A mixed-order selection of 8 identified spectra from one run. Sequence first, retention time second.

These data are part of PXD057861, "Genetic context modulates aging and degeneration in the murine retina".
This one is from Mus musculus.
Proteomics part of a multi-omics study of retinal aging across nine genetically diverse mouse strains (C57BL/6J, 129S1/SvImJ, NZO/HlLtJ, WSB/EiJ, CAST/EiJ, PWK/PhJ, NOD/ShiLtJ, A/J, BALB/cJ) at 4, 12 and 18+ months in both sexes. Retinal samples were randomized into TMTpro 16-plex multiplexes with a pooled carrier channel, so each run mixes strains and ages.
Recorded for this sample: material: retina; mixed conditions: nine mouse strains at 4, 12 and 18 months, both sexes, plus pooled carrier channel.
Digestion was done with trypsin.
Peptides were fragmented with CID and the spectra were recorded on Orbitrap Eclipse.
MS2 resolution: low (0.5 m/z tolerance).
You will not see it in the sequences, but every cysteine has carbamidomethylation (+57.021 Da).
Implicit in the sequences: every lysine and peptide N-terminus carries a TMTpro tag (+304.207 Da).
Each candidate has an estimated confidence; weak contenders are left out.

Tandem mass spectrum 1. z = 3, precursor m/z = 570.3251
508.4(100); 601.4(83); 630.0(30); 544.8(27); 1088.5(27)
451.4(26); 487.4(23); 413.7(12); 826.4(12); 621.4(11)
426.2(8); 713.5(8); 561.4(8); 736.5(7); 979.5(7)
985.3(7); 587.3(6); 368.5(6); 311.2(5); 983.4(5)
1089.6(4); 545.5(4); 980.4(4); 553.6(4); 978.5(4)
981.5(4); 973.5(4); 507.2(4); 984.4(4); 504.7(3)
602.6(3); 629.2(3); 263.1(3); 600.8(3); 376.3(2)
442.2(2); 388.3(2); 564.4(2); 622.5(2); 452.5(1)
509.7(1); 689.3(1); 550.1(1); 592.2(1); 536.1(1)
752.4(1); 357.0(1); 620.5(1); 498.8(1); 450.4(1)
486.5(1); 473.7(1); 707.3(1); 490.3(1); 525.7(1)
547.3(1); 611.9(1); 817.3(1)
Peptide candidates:
  TFCLFDIGK - near certain, 99%
Matched peaks:
y3^2: 311.2
b4^2: 413.7
y1: 451.4
y1 isotope: 452.5
b5^2: 487.4
y2: 508.4
b6^2: 544.8
b7^2: 601.4
y3: 621.4
y3 isotope: 622.5
b8^2: 630.0
b3: 713.5
y4: 736.5
b4: 826.4
b5: 973.5
b6: 1088.5
b6 isotope: 1089.6
RT: 116.5 min

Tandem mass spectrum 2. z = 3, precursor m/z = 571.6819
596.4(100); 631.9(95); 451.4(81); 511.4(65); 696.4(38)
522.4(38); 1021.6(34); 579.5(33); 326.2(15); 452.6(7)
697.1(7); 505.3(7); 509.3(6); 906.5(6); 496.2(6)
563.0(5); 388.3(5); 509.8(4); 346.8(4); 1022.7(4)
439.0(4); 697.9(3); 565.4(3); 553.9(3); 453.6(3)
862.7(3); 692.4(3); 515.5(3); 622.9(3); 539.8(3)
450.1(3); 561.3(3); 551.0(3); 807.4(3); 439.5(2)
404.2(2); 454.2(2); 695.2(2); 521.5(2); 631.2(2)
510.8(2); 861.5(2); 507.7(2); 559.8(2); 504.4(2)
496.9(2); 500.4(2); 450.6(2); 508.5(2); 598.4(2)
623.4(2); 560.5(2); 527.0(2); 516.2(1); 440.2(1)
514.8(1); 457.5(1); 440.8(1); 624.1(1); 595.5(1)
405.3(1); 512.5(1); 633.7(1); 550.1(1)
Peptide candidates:
  FIMPLDLGAK - near certain, 99%
Matched peaks:
y1: 451.4
y2-18: 504.4
b6^2: 511.4
y2: 522.4
b2: 565.4
y3: 579.5
b8^2: 596.4
y4: 692.4
b3: 696.4
y5: 807.4
b5: 906.5
b6: 1021.6
b6 isotope: 1022.7
RT: 121.7 min

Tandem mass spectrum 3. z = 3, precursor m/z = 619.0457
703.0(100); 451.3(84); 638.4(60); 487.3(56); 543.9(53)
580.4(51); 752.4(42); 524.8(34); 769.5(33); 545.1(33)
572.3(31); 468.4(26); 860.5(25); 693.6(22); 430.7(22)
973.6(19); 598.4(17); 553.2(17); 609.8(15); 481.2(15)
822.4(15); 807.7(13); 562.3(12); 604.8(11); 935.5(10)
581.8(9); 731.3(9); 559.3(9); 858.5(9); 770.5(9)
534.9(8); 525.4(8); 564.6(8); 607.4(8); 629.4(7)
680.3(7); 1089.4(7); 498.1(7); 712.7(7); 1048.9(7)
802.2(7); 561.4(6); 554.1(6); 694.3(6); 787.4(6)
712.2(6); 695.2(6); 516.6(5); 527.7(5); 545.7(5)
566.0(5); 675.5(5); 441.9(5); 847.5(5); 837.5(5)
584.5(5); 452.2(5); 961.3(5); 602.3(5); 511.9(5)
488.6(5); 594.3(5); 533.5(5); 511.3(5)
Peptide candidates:
  LEALELLGNFK - near certain, 99%
Matched peaks:
b5^2: 430.7
y5^2: 441.9
y1: 451.3
y1 isotope: 452.2
b6^2: 487.3
b7-18^2: 534.9
b7^2: 543.9
b8^2: 572.3
y2-18: 580.4
y2: 598.4
b9^2: 629.4
b10^2: 703.0
b4: 731.3
y4-17: 752.4
y4: 769.5
y4 isotope: 770.5
b5: 860.5
b6: 973.6
RT: 135.3 min

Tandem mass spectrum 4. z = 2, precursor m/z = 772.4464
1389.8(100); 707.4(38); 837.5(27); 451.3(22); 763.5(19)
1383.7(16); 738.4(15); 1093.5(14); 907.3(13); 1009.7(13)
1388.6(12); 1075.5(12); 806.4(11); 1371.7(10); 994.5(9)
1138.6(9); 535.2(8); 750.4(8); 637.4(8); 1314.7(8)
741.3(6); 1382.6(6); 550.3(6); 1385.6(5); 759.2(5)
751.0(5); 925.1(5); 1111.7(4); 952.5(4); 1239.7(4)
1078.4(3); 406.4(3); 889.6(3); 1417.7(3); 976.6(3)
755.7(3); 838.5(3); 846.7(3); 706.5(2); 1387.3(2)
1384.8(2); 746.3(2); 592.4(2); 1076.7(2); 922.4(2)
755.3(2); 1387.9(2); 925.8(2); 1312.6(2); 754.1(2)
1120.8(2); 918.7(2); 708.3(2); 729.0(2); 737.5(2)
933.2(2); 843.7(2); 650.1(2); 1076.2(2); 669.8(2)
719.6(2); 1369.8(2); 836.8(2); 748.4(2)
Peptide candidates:
  TEGDVTSVK - near certain, 99%
Matched peaks:
y1: 451.3
b2: 535.2
y2: 550.3
b3: 592.4
y3: 637.4
b4: 707.4
b4 isotope: 708.3
y4: 738.4
p-18^2: 763.5
b5: 806.4
y5: 837.5
y5 isotope: 838.5
b6-18: 889.6
b6: 907.3
y6: 952.5
b7-18: 976.6
b7: 994.5
y7: 1009.7
b8-18: 1075.5
b8: 1093.5
y8: 1138.6
RT: 51.8 min

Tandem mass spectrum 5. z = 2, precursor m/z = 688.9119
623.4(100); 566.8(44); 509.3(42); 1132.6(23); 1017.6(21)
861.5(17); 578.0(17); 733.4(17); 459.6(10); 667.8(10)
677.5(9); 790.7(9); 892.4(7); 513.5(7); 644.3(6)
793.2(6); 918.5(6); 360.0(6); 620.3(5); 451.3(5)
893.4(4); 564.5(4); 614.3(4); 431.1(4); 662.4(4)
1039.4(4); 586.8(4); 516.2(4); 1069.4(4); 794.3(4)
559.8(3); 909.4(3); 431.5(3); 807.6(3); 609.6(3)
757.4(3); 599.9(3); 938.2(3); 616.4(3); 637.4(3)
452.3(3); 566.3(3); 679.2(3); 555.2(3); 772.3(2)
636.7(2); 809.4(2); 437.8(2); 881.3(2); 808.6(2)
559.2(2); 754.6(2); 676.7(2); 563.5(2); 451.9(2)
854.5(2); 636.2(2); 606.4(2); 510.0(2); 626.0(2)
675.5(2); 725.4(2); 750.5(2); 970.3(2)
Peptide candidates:
  ALMLQGVDLL - near certain, 99%
Matched peaks:
y5: 516.2
b3: 620.3
y6: 644.3
b4: 733.4
y7: 757.4
b5: 861.5
b6: 918.5
b7: 1017.6
b8: 1132.6
RT: 143.2 min

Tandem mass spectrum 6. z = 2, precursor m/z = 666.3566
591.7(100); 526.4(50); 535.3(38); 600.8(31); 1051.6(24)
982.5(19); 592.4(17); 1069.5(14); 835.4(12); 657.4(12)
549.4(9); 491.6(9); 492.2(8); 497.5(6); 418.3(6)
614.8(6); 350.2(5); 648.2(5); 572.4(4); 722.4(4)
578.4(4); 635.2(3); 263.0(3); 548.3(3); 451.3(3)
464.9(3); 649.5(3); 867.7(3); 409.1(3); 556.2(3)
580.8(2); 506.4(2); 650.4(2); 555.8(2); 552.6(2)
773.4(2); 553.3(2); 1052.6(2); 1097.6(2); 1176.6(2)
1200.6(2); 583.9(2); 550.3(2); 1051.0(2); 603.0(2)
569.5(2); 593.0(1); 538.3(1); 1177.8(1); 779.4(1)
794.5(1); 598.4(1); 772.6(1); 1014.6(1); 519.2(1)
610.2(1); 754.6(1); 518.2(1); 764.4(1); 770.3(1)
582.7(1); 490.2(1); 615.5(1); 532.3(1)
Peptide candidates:
  CLGSLFSML - near certain, 99%
Matched peaks:
y2: 263.0
y3: 350.2
b2: 578.4
y5-18: 592.4
b3: 635.2
p-18^2: 657.4
b4: 722.4
b5: 835.4
b6: 982.5
b7-18: 1051.6
b7-18 isotope: 1052.6
b7: 1069.5
RT: 152.6 min

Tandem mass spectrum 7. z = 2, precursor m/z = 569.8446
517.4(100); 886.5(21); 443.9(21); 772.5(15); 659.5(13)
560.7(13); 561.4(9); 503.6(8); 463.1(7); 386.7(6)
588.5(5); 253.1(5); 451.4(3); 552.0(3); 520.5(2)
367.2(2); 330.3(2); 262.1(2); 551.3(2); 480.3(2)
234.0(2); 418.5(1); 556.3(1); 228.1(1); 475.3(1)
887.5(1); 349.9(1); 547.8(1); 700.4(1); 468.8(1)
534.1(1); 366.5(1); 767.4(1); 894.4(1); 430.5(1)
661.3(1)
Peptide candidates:
  LGLALNFS - near certain, 99%
Matched peaks:
y2: 253.1
y3: 367.2
y4-17: 463.1
p-18^2: 560.7
b3: 588.5
b4: 659.5
b5: 772.5
b6: 886.5
b6 isotope: 887.5
RT: 125.9 min

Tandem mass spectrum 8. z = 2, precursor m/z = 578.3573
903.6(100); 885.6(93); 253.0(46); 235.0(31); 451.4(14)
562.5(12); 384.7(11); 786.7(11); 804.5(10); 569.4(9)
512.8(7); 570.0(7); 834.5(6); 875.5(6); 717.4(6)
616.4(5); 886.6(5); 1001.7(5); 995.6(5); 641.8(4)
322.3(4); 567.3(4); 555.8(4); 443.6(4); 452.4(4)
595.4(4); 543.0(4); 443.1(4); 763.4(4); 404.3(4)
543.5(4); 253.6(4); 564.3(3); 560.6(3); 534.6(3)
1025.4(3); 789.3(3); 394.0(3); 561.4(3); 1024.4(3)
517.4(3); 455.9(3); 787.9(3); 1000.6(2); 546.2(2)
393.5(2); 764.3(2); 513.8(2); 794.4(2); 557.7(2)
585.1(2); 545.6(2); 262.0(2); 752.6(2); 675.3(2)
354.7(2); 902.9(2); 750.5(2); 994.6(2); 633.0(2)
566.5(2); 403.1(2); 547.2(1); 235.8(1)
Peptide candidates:
  VLVTSVPH - near certain, 99%
Matched peaks:
y2-18: 235.0
y2: 253.0
b1: 404.3
b2: 517.4
p-18^2: 569.4
b3: 616.4
b4: 717.4
b5: 804.5
a6: 875.5
b6-18: 885.6
b6-18 isotope: 886.6
b6: 903.6
b7: 1000.6
RT: 70.8 min